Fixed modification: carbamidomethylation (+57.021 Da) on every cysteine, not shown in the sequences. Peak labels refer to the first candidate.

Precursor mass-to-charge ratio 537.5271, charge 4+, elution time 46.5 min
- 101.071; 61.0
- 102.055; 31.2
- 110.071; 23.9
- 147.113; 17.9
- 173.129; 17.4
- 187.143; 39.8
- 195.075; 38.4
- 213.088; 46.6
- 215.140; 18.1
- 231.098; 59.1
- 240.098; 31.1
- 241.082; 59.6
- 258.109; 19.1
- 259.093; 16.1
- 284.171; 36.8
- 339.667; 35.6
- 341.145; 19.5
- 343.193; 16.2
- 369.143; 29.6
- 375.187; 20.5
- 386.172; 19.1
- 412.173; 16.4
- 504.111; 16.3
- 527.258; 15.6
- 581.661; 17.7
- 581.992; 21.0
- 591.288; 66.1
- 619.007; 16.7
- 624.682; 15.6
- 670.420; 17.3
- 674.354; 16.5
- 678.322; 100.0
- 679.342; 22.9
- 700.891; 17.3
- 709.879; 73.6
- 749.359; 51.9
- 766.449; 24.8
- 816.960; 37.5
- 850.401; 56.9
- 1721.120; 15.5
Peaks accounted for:
- 101.07: Imm-Q
- 102.06: a1
- 110.07: Imm-H
- 147.11: y1
- 187.14: int TI-CO
- 215.14: int TI
- 231.10: a2
- 240.10: int EQ-H2O
- 241.08: b2-H2O
- 258.11: int EQ
- 259.09: b2
- 284.17: y2
- 339.67: y6^2
- 369.14: b3-H2O
- 375.19: y7^2
- 527.26: b8-H2O^2
- 591.29: y5
- 678.32: y6
- 709.88: y12^2
- 749.36: y7
- 816.96: y14^2
- 850.40: y8
Match: EEQQTIWRLITASGSYHK - 99%
Modified residues: none
Formula: C95H147N27O30
Calculated mass: 2146.0807 Da
Precursor error: -0.7 ppm
Matched intensity: 71%
Protein match: Macrophage mannose receptor 1 (MRC1, P22897)
Precursor neutral mass: 2146.079 Da
Stretches of unproven order: T5-I6, W7-I10, G14-Y16

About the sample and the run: Sample organism: Homo sapiens. Proteins were subjected to digestion with trypsin. Tandem mass spectra were obtained by HCD.